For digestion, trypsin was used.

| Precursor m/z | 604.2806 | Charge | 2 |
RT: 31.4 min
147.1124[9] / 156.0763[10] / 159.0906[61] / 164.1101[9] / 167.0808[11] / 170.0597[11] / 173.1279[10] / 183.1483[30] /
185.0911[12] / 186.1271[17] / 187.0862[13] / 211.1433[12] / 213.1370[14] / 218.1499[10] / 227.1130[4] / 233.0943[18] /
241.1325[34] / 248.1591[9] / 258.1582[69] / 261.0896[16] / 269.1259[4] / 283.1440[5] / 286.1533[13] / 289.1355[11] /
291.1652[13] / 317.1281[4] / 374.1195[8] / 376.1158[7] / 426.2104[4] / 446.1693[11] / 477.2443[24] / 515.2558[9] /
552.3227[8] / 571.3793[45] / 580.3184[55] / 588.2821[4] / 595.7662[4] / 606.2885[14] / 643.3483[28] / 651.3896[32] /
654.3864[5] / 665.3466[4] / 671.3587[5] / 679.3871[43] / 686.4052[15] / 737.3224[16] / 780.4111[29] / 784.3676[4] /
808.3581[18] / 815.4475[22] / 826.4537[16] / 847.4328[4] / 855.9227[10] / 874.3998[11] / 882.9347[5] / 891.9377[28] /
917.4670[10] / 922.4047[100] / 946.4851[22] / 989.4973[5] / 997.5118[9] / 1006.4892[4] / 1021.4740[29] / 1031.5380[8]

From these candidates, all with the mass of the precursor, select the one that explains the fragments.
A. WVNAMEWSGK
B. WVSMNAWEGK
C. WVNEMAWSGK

It is A, WVNAMEWSGK. Compare the matched b and y ions: 9 for A, 4 for B and 7 for C.

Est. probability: 99%
Annotation: y1 at 147.1124; immonium W at 159.0906; a2 at 258.1582; b2 at 286.1533; y3 at 291.1652; internal NAM at 317.1281; internal NAME at 446.1693; y4 at 477.2443; precursor-NH3++ at 595.7662; y5 at 606.2885; y6 at 737.3224; y7 at 808.3581; y8 at 922.4047; y9 at 1021.4740